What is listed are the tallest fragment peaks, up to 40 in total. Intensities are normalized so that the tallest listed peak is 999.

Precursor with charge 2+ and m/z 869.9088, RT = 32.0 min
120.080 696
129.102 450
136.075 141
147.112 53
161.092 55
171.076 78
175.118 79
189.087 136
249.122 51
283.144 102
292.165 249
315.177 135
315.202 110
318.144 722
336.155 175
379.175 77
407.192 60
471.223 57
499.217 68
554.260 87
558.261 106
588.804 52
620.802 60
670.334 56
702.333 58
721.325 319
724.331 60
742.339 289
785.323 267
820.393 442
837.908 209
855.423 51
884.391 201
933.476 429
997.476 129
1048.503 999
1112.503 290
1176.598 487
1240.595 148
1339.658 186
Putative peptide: STFYKDIVYNEGM(ox)R
Probability correct: 99%
Also possible: none found
Calculated mass: 1737.8032 Da; Mass error: -0.1 ppm; Explained intensity: 92%; Cleavages seen: 9 of 13; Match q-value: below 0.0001; Precursor neutral mass: 1737.803 Da; Order taken from the database: S1-T2, Y9-E11, G12-M13
Fragment assignments:
120.080	Imm-F
136.075	Imm-Y
161.092	a2
171.076	b2-H2O
175.118	y1
189.087	b2
249.122	internal-TF
292.165	internal-YK
315.177	y3-CH4SO
318.144	b3-H2O
336.155	b3
379.175	y3
407.192	internal-YKD
471.223	a4
499.217	b4
554.260	internal-FYKD
558.261	y5-CH4SO
588.804	y10-CH4SO++
620.802	y10++
670.334	y11-CH4SO++
702.333	y11++
721.325	y6-CH4SO
724.331	b6-H2O
742.339	b6
785.323	y6
820.393	y7-CH4SO
837.908	prec-CH4SO++
855.423	b7
884.391	y7
933.476	y8-CH4SO
997.476	y8
1048.503	y9-CH4SO
1112.503	y9
1176.598	y10-CH4SO
1240.595	y10
1339.658	y11-CH4SO

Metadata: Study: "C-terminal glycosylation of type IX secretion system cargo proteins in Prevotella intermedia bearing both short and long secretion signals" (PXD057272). Sample from Prevotella intermedia ATCC 25611 = DSM 20706. Conditions of this sample: strain: ATCC 25611; medium: brain-heart infusion and tryptic soy broth with hemin, vitamin K and cysteine; time: 24 h growth. Cleavage enzyme: trypsin. Spectra were acquired on Orbitrap Fusion Lumos.